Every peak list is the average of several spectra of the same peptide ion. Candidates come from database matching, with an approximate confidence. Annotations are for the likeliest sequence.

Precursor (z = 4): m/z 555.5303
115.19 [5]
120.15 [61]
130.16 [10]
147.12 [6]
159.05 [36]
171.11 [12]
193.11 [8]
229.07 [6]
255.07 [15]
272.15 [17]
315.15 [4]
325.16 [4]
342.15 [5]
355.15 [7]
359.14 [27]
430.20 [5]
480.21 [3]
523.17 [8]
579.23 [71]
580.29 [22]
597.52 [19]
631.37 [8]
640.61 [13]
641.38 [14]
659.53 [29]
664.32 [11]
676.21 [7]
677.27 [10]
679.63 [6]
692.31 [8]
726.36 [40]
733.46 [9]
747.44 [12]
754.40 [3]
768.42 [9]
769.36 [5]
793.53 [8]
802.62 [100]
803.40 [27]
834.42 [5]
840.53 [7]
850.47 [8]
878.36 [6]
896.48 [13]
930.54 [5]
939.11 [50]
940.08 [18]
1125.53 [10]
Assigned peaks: 272.15 -> y2 +PR, 359.14 -> y3 +S, 579.23 -> y5 +GY, 726.36 -> y6 +F, 640.61 -> y11^2+, 802.62 -> y14^2+ +SVH, 597.52 -> y15^3+ +W, 939.11 -> y16^2+ +S, 659.53 -> y17^3+ +V, 430.20 -> b5, 747.44 -> b14^2+, 255.07 -> y2-17, 342.15 -> y3-17, 793.53 -> y14-18^2+, 325.16 -> b4-18, 840.53 -> b16-18^2+, 315.15 -> a4, 120.15 -> immonium F, 159.05 -> immonium W, 580.29 -> y5 M+1
First choice: DGAVSWSVHRPTTVFGYSPR
Confidence: 90%
Could also be: none
Calculated monoisotopic mass: 2218.0919 Da
Explained intensity: 69%
Residues the ladder does not order: D1-A3, S7-H9, R10-V14, G16-Y17, P19-R20

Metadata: The sample material stems from Zea mays. Fragmentation used: HCD. Fragments were measured at unit resolution, so match them within 0.5 m/z.